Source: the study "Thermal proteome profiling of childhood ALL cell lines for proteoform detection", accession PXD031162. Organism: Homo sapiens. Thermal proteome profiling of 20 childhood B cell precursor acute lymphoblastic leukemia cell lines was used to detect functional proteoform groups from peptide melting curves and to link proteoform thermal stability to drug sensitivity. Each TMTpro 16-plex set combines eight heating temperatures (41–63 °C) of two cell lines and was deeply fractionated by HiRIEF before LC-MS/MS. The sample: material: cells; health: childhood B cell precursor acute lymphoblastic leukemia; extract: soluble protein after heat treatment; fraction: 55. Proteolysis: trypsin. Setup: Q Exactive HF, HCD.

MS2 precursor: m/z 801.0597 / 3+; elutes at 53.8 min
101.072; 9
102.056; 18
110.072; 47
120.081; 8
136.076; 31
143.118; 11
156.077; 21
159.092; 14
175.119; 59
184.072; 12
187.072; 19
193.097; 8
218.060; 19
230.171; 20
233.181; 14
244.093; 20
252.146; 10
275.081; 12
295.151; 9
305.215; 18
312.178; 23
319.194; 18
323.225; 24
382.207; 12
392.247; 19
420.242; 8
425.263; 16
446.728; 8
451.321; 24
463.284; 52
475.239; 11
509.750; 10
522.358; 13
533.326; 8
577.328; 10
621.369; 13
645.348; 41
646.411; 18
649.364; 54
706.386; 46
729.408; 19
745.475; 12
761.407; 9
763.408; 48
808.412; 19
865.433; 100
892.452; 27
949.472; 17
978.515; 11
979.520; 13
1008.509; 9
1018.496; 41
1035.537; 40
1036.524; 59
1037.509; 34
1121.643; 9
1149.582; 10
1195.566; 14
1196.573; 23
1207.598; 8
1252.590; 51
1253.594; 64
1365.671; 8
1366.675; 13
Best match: (+304.21)-SAWGGEGSLGC(+57.02)GIGYGYLHR (confidence 99%)
Modifications: a TMTpro tag on the N-terminus and carbamidomethylation on C11
Precursor error: -1.4 ppm
Bond coverage: 18 of 19
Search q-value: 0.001
Termini: one end was not made by the enzyme
Residues the ladder does not order: G16-Y17
Matched peaks: 102.056 -> imm. E, 110.072 -> imm. H, 136.076 -> imm. Y, 159.092 -> imm. W, 175.119 -> y(1), 187.072 -> GE internal, 218.060 -> GC(+57.02) internal, 244.093 -> GGE internal, 275.081 -> GC(+57.02)G internal, 295.151 -> y(2)-NH3, 305.215 -> tag ion, 312.178 -> y(2), 392.247 -> b(1), 425.263 -> y(3), 463.284 -> b(2), 621.369 -> a(3), 645.348 -> y(5), 649.364 -> b(3), 706.386 -> b(4), 763.408 -> b(5), 808.412 -> y(6), 865.433 -> y(7), 892.452 -> b(6), 949.472 -> b(7), 978.515 -> y(8), 979.520 -> y(8) 13C, 1018.496 -> b(8)-H2O, 1035.537 -> y(9), 1149.582 -> b(9), 1195.566 -> y(10), 1252.590 -> y(11), 1253.594 -> y(11) 13C, 1365.671 -> y(12)